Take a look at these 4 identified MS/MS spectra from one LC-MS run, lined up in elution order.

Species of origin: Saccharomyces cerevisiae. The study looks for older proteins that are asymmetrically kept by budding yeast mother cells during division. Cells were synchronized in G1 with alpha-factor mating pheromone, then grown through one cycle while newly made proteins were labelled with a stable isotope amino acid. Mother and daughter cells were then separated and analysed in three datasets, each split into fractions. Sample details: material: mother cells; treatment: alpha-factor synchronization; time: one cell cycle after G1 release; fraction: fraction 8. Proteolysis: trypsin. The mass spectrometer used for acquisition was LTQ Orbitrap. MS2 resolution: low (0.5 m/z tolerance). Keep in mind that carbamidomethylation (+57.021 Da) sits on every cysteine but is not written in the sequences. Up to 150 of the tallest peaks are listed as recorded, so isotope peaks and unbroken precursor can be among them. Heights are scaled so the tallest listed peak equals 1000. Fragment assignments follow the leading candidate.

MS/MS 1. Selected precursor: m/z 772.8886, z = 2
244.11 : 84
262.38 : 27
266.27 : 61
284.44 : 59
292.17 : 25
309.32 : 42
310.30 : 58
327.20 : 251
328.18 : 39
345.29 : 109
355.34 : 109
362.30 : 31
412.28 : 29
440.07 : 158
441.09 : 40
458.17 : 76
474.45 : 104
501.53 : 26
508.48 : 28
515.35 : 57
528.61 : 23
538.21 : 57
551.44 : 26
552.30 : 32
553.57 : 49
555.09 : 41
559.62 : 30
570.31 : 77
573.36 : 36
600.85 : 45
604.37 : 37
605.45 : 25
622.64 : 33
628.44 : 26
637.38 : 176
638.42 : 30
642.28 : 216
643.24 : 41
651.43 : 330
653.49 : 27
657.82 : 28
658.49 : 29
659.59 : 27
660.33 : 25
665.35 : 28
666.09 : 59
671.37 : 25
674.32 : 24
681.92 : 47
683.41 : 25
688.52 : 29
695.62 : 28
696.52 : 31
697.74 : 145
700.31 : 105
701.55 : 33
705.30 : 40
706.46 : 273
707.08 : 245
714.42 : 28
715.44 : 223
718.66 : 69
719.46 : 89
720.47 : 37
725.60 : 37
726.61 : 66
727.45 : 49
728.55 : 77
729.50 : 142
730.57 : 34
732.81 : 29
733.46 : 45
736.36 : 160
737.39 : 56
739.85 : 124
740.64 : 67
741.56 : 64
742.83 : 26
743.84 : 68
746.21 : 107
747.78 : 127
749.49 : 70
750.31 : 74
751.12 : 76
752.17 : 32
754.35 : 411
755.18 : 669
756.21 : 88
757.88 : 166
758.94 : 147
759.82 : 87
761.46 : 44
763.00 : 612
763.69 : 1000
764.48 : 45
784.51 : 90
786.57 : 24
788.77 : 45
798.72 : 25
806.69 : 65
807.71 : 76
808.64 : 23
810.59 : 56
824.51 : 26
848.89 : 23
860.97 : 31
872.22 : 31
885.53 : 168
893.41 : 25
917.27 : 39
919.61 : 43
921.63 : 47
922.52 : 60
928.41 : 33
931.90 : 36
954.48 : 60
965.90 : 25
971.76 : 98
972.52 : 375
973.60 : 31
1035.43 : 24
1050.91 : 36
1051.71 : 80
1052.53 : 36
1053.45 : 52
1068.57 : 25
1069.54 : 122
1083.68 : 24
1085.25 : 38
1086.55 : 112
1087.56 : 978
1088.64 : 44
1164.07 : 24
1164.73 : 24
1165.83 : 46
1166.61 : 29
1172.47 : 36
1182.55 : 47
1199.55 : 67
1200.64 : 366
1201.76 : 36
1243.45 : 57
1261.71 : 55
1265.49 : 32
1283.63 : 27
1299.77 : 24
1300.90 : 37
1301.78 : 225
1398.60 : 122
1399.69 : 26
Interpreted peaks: b2 = 244.11 | b3-H2O = 327.20 | b3 = 345.29 | b4 = 458.17 | y4 = 474.45 | b5 = 573.36 | y5 = 637.38 | y5 isotope = 638.42 | b6-H2O = 642.28 | y11^2+ = 651.43 | b6 = 660.33 | y12-H2O^2+ = 706.46 | y12^2+ = 715.44 | prec-H2O^2+ = 763.69 | y6 = 784.51 | y7 = 885.53 | y8-H2O = 954.48 | y8 = 972.52 | y8 isotope = 973.60 | b9-H2O = 1053.45 | y9-H2O = 1069.54 | y9 = 1087.56 | y9 isotope = 1088.64 | y10 = 1200.64 | y10 isotope = 1201.76 | y11 = 1301.78
Peptide candidates:
  DQTIDSTFYLAHK(+6) (almost certain)

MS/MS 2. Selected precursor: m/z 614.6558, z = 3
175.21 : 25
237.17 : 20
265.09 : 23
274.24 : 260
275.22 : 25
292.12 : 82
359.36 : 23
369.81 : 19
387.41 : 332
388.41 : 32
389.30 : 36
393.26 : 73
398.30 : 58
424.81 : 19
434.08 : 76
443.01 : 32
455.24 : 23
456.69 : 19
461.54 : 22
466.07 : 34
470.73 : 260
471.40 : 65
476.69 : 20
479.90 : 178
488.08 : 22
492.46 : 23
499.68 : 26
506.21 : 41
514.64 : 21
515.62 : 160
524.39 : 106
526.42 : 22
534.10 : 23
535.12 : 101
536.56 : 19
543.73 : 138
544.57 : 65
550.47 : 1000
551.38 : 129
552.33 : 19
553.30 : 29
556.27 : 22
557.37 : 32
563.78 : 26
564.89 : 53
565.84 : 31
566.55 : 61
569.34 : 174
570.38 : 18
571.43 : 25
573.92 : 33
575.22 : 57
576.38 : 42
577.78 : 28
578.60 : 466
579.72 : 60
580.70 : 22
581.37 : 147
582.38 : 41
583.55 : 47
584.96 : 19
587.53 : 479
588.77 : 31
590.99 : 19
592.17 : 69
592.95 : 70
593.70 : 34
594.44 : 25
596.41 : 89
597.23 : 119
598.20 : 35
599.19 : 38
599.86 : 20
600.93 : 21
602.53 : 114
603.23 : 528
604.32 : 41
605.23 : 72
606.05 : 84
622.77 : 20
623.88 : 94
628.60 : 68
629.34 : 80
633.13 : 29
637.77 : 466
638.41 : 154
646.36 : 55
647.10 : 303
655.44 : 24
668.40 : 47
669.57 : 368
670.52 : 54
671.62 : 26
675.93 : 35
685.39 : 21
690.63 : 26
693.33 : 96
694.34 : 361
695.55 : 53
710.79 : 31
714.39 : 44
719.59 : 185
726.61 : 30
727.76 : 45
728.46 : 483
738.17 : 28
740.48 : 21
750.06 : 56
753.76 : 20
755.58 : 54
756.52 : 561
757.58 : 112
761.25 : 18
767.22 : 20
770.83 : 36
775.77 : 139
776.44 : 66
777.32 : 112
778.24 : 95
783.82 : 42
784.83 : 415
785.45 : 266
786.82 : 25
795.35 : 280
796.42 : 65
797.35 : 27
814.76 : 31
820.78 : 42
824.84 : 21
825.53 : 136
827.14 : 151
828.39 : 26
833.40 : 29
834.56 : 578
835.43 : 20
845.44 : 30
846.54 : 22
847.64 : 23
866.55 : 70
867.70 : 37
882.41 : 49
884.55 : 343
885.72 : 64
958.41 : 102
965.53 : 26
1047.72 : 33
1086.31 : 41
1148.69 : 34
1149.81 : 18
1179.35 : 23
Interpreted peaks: y3 = 393.26 | b8-H2O^2+ = 470.73 | b8^2+ = 479.90 | y8^2+ = 524.39 | b9^2+ = 543.73 | b5 = 581.37 | b5 isotope = 582.38 | b10^2+ = 587.53 | y5 = 669.57 | y5 isotope = 670.52 | b6 = 694.34 | y6 = 756.52 | y6 isotope = 757.58 | b7 = 795.35 | b7 isotope = 796.42 | y7 = 884.55 | y7 isotope = 885.72 | b8 = 958.41 | y9 = 1148.69 | y9 isotope = 1149.81
Peptide candidates:
  NHDDVITYQSLYIVR(+6) (almost certain)

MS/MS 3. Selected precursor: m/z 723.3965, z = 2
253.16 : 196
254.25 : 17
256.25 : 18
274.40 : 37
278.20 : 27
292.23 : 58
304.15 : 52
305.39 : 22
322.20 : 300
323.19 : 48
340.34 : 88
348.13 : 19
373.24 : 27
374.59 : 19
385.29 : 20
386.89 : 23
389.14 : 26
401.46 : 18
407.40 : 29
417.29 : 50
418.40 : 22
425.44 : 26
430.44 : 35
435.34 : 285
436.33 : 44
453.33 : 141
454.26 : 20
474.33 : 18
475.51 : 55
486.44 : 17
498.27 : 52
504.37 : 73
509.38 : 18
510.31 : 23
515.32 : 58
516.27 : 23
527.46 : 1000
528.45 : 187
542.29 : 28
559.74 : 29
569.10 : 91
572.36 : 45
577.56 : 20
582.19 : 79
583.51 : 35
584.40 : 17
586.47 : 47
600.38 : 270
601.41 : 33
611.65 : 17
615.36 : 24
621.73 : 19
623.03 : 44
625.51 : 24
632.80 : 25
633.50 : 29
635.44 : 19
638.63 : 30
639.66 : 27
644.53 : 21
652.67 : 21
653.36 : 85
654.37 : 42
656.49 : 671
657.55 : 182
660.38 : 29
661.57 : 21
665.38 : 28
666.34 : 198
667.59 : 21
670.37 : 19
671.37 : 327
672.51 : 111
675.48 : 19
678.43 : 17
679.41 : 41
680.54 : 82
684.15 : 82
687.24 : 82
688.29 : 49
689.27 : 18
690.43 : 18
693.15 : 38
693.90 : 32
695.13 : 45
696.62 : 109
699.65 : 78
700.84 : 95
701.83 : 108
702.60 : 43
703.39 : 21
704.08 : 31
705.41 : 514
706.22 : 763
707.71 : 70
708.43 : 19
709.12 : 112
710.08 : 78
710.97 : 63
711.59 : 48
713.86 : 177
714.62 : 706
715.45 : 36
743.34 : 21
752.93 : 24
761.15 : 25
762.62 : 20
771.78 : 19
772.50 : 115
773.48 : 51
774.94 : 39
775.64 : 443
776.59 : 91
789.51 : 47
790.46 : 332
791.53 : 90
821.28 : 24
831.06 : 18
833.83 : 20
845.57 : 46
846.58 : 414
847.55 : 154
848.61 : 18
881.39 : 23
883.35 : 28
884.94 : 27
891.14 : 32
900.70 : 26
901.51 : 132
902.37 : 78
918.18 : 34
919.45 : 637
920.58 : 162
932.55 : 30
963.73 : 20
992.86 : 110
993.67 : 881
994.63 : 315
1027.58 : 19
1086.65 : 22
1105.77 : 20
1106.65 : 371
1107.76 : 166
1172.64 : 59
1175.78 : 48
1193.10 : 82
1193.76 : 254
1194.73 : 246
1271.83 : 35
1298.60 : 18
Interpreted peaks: b2 = 253.16 | b3-H2O = 322.20 | b3 = 340.34 | b4-H2O = 435.34 | b4 = 453.33 | b4 isotope = 454.26 | a5 = 572.36 | b5 = 600.38 | b5 isotope = 601.41 | y6-H2O = 644.53 | b6-H2O = 653.36 | b6-H2O isotope = 654.37 | b6 = 671.37 | b6 isotope = 672.51 | prec-H2O^2+ = 714.62 | y7 = 775.64 | y7 isotope = 776.59 | y8 = 846.58 | y8 isotope = 847.55 | y9 = 993.67 | y9 isotope = 994.63 | y10 = 1106.65 | y10 isotope = 1107.76 | y11-H2O = 1175.78 | y11 = 1193.76
Peptide candidates:
  DHSIFALEPGVVR(+6) (almost certain)

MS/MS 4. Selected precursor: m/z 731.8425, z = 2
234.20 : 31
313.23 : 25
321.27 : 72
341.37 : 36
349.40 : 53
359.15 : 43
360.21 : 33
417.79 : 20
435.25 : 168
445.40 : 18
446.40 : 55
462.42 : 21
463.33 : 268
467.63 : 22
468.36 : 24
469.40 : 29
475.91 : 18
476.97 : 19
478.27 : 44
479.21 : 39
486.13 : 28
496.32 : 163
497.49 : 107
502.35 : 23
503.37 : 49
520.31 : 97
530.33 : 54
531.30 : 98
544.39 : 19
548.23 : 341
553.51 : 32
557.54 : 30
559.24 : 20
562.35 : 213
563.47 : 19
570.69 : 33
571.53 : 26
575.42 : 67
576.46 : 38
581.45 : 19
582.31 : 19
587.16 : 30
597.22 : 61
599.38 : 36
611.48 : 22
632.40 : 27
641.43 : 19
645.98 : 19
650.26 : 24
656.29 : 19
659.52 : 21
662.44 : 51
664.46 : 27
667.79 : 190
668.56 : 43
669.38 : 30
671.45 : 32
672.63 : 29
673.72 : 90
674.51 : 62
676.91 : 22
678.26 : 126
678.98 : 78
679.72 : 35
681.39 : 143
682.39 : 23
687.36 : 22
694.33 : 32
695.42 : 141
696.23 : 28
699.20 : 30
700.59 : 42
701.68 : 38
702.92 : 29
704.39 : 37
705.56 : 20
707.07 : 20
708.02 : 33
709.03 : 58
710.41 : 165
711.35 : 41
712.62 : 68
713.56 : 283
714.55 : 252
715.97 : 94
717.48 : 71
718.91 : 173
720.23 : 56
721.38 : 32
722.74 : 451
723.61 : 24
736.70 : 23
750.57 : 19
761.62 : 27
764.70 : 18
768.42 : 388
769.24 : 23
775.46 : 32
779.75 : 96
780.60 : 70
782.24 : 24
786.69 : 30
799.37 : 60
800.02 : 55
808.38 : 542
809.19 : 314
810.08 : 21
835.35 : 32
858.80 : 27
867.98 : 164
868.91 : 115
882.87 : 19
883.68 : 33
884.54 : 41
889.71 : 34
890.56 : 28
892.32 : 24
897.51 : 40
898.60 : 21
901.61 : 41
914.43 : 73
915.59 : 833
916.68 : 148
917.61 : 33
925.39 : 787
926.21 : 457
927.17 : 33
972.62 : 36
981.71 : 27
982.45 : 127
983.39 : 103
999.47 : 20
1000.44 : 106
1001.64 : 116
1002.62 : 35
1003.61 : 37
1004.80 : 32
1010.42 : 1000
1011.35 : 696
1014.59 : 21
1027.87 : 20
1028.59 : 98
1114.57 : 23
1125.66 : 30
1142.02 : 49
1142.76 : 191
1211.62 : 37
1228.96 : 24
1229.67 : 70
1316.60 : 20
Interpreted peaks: b2 = 321.27 | b3 = 435.25 | y4 = 469.40 | a4 = 520.31 | b4-H2O = 530.33 | b4-NH3 = 531.30 | b4 = 548.23 | y6-NH3 = 664.46 | b5-NH3 = 678.26 | y6 = 681.39 | y6 isotope = 682.39 | b5 = 695.42 | b5 isotope = 696.23 | prec-H2O^2+ = 722.74 | y7 = 768.42 | y7 isotope = 769.24 | y8 = 915.59 | y8 isotope = 916.68 | y9 = 1028.59 | y10 = 1142.76
Peptide candidates:
  CCNIFSLVNDSK(+6) (almost certain)